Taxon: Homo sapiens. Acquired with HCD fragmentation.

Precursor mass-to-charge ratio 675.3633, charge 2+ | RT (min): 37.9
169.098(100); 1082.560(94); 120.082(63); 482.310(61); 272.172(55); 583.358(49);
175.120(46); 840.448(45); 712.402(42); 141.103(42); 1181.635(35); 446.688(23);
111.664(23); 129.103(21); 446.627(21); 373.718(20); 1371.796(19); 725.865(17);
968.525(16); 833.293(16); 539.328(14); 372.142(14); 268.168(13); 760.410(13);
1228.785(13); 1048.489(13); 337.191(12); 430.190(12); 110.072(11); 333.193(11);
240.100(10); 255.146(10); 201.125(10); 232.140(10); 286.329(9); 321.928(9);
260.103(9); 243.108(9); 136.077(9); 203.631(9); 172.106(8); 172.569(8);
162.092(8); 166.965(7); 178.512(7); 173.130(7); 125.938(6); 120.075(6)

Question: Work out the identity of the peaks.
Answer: b2 (169.098), y9 (1082.560), y4 (482.310), y2 (272.172), y5 (583.358), y1 (175.120), y6 (712.402), a2 (141.103), y10 (1181.635), y8 (968.525), b3 (268.168), y2-NH3 (255.146), int(NQ) (243.108)

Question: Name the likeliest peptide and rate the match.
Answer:
- PAVNQQETPLPR: confident, 99%

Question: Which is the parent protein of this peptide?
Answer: Ran-binding protein 10 (RANBP10, Q6VN20), residues 44 to 55.

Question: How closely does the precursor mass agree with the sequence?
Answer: Computed m/z 675.3622, giving +1.6 ppm error.